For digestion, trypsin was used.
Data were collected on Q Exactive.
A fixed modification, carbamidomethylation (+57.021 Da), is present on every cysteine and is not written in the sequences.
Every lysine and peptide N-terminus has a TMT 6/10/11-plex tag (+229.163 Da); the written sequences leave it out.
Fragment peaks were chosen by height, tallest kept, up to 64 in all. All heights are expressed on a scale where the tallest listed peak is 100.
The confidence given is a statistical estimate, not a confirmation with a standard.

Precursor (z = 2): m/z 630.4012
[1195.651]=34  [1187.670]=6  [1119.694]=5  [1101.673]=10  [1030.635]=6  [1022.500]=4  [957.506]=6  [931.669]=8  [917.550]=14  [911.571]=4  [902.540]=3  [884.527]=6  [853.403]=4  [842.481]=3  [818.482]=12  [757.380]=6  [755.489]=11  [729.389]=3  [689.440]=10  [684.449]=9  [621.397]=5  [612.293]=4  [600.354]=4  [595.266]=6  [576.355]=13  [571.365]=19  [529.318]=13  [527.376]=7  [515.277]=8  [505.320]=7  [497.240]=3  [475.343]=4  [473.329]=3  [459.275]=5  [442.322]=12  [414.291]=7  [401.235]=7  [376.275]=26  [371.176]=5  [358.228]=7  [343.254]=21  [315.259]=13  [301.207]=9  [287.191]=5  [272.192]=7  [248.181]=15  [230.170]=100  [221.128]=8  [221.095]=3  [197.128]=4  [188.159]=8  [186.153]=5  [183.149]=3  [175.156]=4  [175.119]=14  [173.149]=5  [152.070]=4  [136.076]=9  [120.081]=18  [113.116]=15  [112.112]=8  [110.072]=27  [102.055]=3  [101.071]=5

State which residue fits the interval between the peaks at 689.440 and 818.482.
gap=129.042; residue=glutamate (E); residue mass=129.043

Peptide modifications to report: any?
No, none to report.

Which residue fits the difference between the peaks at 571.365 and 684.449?
The separation is 113.084, consistent with leucine or isoleucine (L/I) at residue mass 113.084.

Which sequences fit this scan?
LVEIAEK
Reliability: 0.99

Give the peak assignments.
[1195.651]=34[n/a]  [1187.670]=6[n/a]  [1119.694]=5[n/a]  [1101.673]=10[n/a]  [1030.635]=6[n/a]  [1022.500]=4[n/a]  [957.506]=6[n/a]  [931.669]=8[n/a]  [917.550]=14[y6]  [911.571]=4[n/a]  [902.540]=3[n/a]  [884.527]=6[b6]  [853.403]=4[n/a]  [842.481]=3[n/a]  [818.482]=12[y5]  [757.380]=6[n/a]  [755.489]=11[b5]  [729.389]=3[n/a]  [689.440]=10[y4]  [684.449]=9[b4]  [621.397]=5[parent-18^2+]  [612.293]=4[n/a]  [600.354]=4[n/a]  [595.266]=6[n/a]  [576.355]=13[y3]  [571.365]=19[b3]  [529.318]=13[n/a]  [527.376]=7[n/a]  [515.277]=8[n/a]  [505.320]=7[y2]  [497.240]=3[n/a]  [475.343]=4[n/a]  [473.329]=3[n/a]  [459.275]=5[y6^2+]  [442.322]=12[b2]  [414.291]=7[n/a]  [401.235]=7[y5-17^2+]  [376.275]=26[y1]  [371.176]=5[n/a]  [358.228]=7[n/a]  [343.254]=21[b1]  [315.259]=13[a1]  [301.207]=9[n/a]  [287.191]=5[n/a]  [272.192]=7[n/a]  [248.181]=15[n/a]  [230.170]=100[tag ion]  [221.128]=8[n/a]  [221.095]=3[n/a]  [197.128]=4[n/a]  [188.159]=8[n/a]  [186.153]=5[n/a]  [183.149]=3[n/a]  [175.156]=4[n/a]  [175.119]=14[n/a]  [173.149]=5[n/a]  [152.070]=4[n/a]  [136.076]=9[n/a]  [120.081]=18[n/a]  [113.116]=15[n/a]  [112.112]=8[n/a]  [110.072]=27[n/a]  [102.055]=3[imm E]  [101.071]=5[n/a]

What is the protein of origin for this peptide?
Argininosuccinate synthase (argG, P63644), residues 100 to 106.